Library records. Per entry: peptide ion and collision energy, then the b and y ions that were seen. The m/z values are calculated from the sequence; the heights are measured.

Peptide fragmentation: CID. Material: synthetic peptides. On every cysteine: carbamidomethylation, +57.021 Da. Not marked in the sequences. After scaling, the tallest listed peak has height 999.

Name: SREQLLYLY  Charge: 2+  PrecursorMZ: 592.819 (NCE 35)
502.282 999 b(8)++
890.473 508 b(7)
727.410 358 b(6)
295.165 245 y(2)
1003.557 228 b(8)
458.229 211 y(3)
445.740 187 b(7)++
614.326 87 b(5)
571.313 65 y(4)
182.081 59 y(1)
501.242 50 b(4)
684.397 14 y(5)
941.498 8 y(7)
244.140 7 b(2)
373.183 7 b(3)
364.208 3 b(6)++
812.455 3 y(6)
549.303 2 y(8)++
251.124 1 b(4)++
307.666 1 b(5)++

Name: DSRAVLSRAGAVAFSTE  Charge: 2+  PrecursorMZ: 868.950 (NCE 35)
811.436 999 y(16)++
795.423 113 b(16)++
1378.733 36 y(14)
781.373 35 y(8)
1095.543 25 y(11)
1208.627 23 y(12)
701.383 23 b(14)++
767.920 18 y(15)++
1307.695 17 y(13)
627.849 17 b(13)++
592.331 16 b(12)++
729.389 16 b(7)
1008.511 16 y(10)
724.351 14 y(7)
642.357 13 b(6)
744.900 11 b(15)++
852.410 10 y(9)
359.167 10 b(3)
654.351 8 y(13)++
529.273 7 b(5)
653.314 7 y(6)
885.490 6 b(8)
483.209 6 y(4)
554.246 6 y(5)
542.797 6 b(11)++
443.249 5 b(8)++
430.204 5 b(4)
507.278 5 b(10)++
604.817 5 y(12)++
548.275 4 y(11)++
1084.586 4 b(11)
956.527 3 b(9)
336.140 3 y(3)
1013.549 3 b(10)
504.759 2 y(10)++
1183.654 2 b(12)
249.108 1 y(2)
1254.691 1 b(13)
1589.839 1 b(16)
1488.792 1 b(15)

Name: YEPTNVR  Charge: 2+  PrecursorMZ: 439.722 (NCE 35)
586.331 999 y(5)
293.113 647 b(2)
293.669 411 y(5)++
489.278 18 y(4)
388.230 11 y(3)
274.187 4 y(2)
715.373 3 y(6)
175.119 3 y(1)
358.190 3 y(6)++
605.257 2 b(5)
704.325 2 b(6)
390.166 2 b(3)
491.214 2 b(4)
245.143 1 y(4)++

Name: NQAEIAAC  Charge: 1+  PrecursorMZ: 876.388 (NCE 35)
698.347 999 b(7)
627.310 532 b(6)
556.273 374 b(5)
443.188 179 b(4)
634.286 79 y(6)
434.207 69 y(4)
563.249 51 y(5)
314.146 45 b(3)
762.345 13 y(7)
321.123 8 y(3)
250.086 6 y(2)
243.109 1 b(2)

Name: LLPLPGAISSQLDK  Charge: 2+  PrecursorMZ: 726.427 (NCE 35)
613.343 999 y(12)++
1015.542 333 y(10)
508.275 128 y(10)++
1225.679 101 y(12)
437.312 40 b(4)
324.228 24 b(3)
669.885 16 y(13)++
677.346 15 y(6)
790.430 14 y(7)
227.175 11 b(2)
590.314 10 y(5)
662.424 9 b(7)
1128.626 9 y(11)
918.489 8 y(9)
775.508 7 b(8)
1305.741 6 b(13)
862.540 5 b(9)
591.386 5 b(6)
861.468 5 y(8)
1190.714 3 b(12)
534.365 3 b(5)
503.282 2 y(4)
949.572 2 b(10)
375.224 2 y(3)
1077.630 2 b(11)
262.140 1 y(2)

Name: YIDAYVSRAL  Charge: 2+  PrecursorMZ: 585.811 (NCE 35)
894.468 999 y(8)
545.341 732 y(5)
520.264 625 b(9)++
446.272 602 y(4)
708.404 541 y(6)
484.745 434 b(8)++
968.484 334 b(8)
626.282 298 b(5)
725.350 275 b(6)
277.155 270 b(2)
463.219 265 b(4)
392.182 225 b(3)
359.240 219 y(3)
779.441 186 y(7)
1039.521 179 b(9)
203.139 102 y(2)
812.383 96 b(7)
1007.552 10 y(9)
354.706 8 y(6)++
504.280 8 y(9)++
390.224 3 y(7)++
273.174 1 y(5)++

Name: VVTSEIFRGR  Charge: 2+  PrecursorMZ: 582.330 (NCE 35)
483.262 999 y(8)++
324.701 481 y(5)++
532.796 445 y(9)++
965.516 378 y(8)
648.394 331 y(5)
989.541 286 b(9)
432.738 281 y(7)++
535.310 259 y(4)
932.520 225 b(8)
864.469 213 y(7)
199.144 204 b(2)
300.192 194 b(3)
232.140 188 y(2)
516.266 147 b(5)
389.222 131 y(6)++
777.437 104 y(6)
175.119 91 y(1)
388.242 65 y(3)
629.350 63 b(6)
387.224 40 b(4)
495.274 38 b(9)++
776.419 38 b(7)
466.764 20 b(8)++
1064.585 12 y(9)

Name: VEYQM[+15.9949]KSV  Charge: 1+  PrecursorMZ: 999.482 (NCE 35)
882.403 999 b(7)
771.371 924 y(6)
795.371 680 b(6)
667.276 673 b(5)
480.249 171 y(4)
520.240 129 b(4)
900.413 113 y(7)
608.307 55 y(5)
392.182 52 b(3)
333.213 47 y(3)

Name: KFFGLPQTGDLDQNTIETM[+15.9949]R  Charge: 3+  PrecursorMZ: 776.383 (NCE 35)
867.902 999 y(15)++
593.345 835 b(5)
552.245 477 y(4)
665.329 284 y(5)
880.419 283 y(7)
952.955 242 y(17)++
952.973 242 b(17)++
831.910 236 b(15)++
423.202 185 y(3)
423.239 185 b(3)
888.452 177 b(16)++
766.376 157 y(6)
755.346 150 y(13)++
724.364 135 b(13)++
1091.552 104 b(10)
818.456 94 b(7)
660.335 87 b(12)++
1123.505 74 y(9)
1008.478 72 y(8)
1319.663 68 b(12)
919.504 59 b(8)
1204.636 59 b(11)
819.375 53 y(14)++
1026.489 50 y(18)++
704.822 43 y(12)++
618.798 41 y(10)++
504.743 39 y(8)++
602.822 34 b(11)++
1003.497 33 b(18)++
562.256 33 y(9)++
690.397 30 b(6)
924.444 30 y(16)++
480.261 27 b(4)
976.525 24 b(9)
1447.722 23 b(13)
1077.015 21 b(19)++
546.280 21 b(10)++
322.154 20 y(2)
676.312 20 y(11)++
1100.023 14 y(19)++
460.255 12 b(8)++
1236.589 12 y(10)
276.171 11 b(2)
440.713 9 y(7)++
1408.637 6 y(12)
333.168 6 y(5)++
383.692 6 y(6)++
1561.765 5 b(14)
1351.616 4 y(11)
409.732 3 b(7)++
1509.685 2 y(13)
297.176 2 b(5)++
1662.812 1 b(15)